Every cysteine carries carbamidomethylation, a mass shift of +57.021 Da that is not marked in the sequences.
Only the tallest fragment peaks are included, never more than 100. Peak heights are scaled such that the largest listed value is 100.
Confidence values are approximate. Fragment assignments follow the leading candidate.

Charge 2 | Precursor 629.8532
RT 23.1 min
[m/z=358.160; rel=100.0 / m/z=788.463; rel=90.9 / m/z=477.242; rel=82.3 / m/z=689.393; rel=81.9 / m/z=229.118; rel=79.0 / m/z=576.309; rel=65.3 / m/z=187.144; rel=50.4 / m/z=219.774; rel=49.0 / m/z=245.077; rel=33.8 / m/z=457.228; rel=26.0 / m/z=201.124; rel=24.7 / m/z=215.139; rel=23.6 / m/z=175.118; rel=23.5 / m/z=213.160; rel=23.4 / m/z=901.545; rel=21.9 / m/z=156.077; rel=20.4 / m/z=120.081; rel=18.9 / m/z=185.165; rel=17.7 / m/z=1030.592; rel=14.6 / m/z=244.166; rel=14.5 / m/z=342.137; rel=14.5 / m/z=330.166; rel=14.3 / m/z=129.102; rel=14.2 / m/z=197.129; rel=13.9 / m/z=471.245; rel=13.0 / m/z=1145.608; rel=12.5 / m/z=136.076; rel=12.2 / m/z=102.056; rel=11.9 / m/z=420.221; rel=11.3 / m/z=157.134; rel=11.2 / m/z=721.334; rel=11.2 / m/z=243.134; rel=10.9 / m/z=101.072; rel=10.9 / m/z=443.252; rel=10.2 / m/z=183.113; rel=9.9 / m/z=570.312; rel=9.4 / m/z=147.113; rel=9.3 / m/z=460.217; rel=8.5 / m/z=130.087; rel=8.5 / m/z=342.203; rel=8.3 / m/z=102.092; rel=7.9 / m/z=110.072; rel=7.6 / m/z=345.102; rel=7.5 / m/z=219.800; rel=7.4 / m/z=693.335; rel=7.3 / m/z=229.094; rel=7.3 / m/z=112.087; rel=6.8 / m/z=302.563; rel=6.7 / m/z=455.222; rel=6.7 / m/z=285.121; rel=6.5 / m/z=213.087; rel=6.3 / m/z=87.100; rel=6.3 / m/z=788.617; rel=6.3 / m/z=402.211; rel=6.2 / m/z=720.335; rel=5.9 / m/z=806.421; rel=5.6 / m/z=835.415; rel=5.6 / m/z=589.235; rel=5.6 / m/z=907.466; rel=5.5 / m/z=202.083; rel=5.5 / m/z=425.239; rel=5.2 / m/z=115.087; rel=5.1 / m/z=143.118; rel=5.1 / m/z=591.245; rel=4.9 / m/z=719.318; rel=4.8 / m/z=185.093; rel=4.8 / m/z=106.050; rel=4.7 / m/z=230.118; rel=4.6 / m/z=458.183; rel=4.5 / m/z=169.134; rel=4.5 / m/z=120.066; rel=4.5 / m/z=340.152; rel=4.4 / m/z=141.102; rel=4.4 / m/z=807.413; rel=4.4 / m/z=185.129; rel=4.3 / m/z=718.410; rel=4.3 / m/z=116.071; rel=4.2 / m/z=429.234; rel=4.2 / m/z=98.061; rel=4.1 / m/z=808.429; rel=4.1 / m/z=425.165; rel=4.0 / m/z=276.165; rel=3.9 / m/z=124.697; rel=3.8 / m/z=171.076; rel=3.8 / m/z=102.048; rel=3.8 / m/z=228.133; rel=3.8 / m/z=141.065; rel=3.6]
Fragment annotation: 175.118 [y1 +R] | 276.165 [y2 +T] | 420.221 [y4 +GS] | 477.242 [y5 +G] | 576.309 [y6 +V] | 689.393 [y7 +L] | 788.463 [y8 +V] | 901.545 [y9 +I] | 1030.592 [y10 +E] | 1145.608 [y11 +D] | 229.118 [b2 +ID] | 358.160 [b3 +E] | 471.245 [b4 +I] | 570.312 [b5 +V] | 402.211 [y4-H2O] | 460.217 [y5-NH3] | 340.152 [b3-H2O] | 201.124 [a2] | 330.166 [a3] | 443.252 [a4] | 185.165 [int(IV-CO)] | 202.083 [int(GGS)] | 213.160 [int(IV)] | 215.139 [int(EI-CO)] | 243.134 [int(EI)] | 245.077 [int(DE)] | 342.203 [int(EIV)] | 457.228 [int(DEIV)] | 102.056 [imm. E] | 112.087 [imm. R-NH3]
Likeliest peptide: IDEIVLVGGSTR (very strong)
Error: -0.8 ppm
Intensity explained: 63%
Bond coverage: 10 of 11
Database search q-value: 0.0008
From protein: Endoplasmic reticulum chaperone BIP (PF3D7_0917900, Q8I2X4)
Position in protein: 353-364
Order taken from the database: G9-S10

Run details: Sample origin: Plasmodium falciparum 3D7. The sample: material: parasite lysate (asexual erythrocytic stages); genotype: GFP-expressing control; treatment: GFP-Trap immunoprecipitation; time: asynchronous culture; medium: RPMI 1640-albumax with human erythrocytes; extract: GFP-Trap eluate, in-gel tryptic digest. The proteins were cleaved with trypsin. Mass spectrometer: Q Exactive HF. Fragmentation method: HCD.